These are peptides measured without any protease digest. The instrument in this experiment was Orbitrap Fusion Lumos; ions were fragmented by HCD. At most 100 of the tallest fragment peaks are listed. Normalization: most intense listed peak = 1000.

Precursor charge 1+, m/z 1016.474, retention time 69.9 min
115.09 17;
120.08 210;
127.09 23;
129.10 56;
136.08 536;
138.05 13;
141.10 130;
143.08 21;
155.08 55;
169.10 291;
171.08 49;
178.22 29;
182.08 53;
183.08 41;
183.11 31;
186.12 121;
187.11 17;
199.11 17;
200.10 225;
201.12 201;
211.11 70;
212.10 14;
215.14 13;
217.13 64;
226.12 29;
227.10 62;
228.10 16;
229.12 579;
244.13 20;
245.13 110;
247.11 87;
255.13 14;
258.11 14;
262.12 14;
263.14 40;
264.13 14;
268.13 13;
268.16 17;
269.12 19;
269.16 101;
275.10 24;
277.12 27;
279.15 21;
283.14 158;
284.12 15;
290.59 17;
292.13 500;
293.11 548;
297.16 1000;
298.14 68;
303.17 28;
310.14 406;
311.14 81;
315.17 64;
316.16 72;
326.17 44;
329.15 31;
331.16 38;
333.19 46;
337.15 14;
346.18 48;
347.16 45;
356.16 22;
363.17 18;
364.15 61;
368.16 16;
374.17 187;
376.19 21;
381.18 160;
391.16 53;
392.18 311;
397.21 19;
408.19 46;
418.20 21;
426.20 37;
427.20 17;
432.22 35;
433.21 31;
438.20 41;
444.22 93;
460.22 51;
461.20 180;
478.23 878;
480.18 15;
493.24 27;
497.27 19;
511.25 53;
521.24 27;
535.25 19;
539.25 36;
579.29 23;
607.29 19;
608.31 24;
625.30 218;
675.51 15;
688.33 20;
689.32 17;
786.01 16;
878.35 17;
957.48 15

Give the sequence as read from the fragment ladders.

From precursor m/z 1016.474 and charge 1+, the neutral mass comes to 1015.467 Da.

We read the y series from the C-terminus, starting from water plus a proton (19.018):
y1 182.08: +163.06 = Y
y2 310.14: +128.06 = Q
y3 381.18: +71.04 = A
y4 478.23: +97.05 = P
y5 625.30: +147.07 = F
The last y ion falls 391.17 short of MH+, which corresponds to a gap of unknown composition

b series read N-terminus first; origin at a proton (1.007):
b2 229.12: +228.11 = a gap (could be D + L/I, or E + V, or M + P, in either order)
b3 392.18: +163.06 = Y
b4 539.25: +147.07 = F

From these steps alone: [228.11]YFPAQY.

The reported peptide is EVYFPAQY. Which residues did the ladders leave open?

- EV: calculated 228.111, observed 228.11
The peptide's calculated mass is 1015.465 Da.

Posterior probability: 0.99
Ion assignments: imm(F) = 120.08, imm(Y) = 136.08, y_1 = 182.08, a_2 = 201.12, b_2 = 229.12, y_2-H2O = 292.13, PAQ internal = 297.16, y_2 = 310.14, FPA internal = 316.16, y_3-H2O = 363.17, y_3 = 381.18, b_3 = 392.18, YFP internal = 408.19, FPAQ internal = 444.22, y_4-H2O = 460.22, y_4-NH3 = 461.20, y_4 = 478.23, a_4 = 511.25, b_4-H2O = 521.24, b_4 = 539.25, y_5 = 625.30, b_6-H2O = 689.32